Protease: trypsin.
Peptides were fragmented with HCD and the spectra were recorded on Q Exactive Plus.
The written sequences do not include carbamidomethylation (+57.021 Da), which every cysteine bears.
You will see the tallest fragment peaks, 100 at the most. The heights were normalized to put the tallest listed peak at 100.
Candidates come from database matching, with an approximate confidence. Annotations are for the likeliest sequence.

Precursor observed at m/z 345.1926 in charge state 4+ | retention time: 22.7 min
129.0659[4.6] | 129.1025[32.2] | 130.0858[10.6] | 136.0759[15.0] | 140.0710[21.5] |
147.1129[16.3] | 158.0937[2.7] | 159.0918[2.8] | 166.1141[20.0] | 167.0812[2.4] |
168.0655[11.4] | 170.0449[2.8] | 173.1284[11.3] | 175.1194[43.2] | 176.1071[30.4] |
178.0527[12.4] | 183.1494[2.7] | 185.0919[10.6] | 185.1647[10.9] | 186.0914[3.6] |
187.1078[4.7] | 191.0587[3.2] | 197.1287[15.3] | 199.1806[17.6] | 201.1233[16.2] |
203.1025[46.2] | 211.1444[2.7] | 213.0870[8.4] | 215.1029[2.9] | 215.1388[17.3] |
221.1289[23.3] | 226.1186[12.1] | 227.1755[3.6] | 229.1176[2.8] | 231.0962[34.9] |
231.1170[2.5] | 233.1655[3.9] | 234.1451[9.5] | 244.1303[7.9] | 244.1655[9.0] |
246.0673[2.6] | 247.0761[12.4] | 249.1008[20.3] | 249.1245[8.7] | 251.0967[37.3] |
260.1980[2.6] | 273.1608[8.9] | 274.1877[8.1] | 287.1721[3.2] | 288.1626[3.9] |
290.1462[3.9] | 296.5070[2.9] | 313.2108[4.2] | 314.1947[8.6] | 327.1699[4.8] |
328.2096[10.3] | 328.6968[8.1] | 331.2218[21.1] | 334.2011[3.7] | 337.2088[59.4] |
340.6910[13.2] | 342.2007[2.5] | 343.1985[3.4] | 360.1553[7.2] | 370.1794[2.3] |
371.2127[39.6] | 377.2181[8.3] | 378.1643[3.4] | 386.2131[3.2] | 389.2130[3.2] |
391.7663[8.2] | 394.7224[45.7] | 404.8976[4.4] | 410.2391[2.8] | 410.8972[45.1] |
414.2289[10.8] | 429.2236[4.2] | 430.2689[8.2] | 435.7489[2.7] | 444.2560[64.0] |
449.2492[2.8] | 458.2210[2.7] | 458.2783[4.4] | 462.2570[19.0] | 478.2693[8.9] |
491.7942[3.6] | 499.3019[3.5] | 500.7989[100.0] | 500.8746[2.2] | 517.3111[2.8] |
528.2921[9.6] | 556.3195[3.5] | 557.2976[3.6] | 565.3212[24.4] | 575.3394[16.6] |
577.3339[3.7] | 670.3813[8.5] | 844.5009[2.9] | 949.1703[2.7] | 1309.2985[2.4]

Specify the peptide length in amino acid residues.
A total of 11 residues.

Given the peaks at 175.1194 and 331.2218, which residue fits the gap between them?
A difference of 156.1024 is observed; it matches arginine (R), residue mass 156.1011.

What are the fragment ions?
y1-NH3 at 158.0937 | y2(2+) at 166.1141 | y1 at 175.1194 | internal VD-CO at 187.1078 | internal TE-CO at 203.1025 | internal TE-H2O at 213.0870 | internal VD at 215.1029 | a2 at 221.1289 | internal TE at 231.0962 | b2-H2O at 231.1170 | internal DK at 244.1303 | b2 at 249.1245 | y4(2+) at 273.1608 | y7(3+) at 296.5070 | y2-H2O at 313.2108 | y2-NH3 at 314.1947 | y5-NH3(2+) at 328.6968 | y2 at 331.2218 | y8(3+) at 334.2011 | y5(2+) at 337.2088 | precursor-H2O(4+) at 340.6910 | internal EIV at 342.2007 | internal VDK at 343.1985 | b3-H2O at 360.1553 | y9(3+) at 377.2181 | b3 at 378.1643 | y6-NH3(2+) at 386.2131 | y6(2+) at 394.7224 | y10(3+) at 410.8972 | y3-NH3 at 429.2236 | y7-NH3(2+) at 435.7489 | y7(2+) at 444.2560 | y8-H2O(2+) at 491.7942 | internal KVDR at 499.3019 | y8(2+) at 500.7989 | y4-NH3 at 528.2921 | y9-H2O(2+) at 556.3195 | y9(2+) at 565.3212

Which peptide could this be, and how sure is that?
{"FTEIVDKVDRR": "99%"}

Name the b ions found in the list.
b2 and b3.

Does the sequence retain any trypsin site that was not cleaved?
Total missed: 2 (after K7 and R10).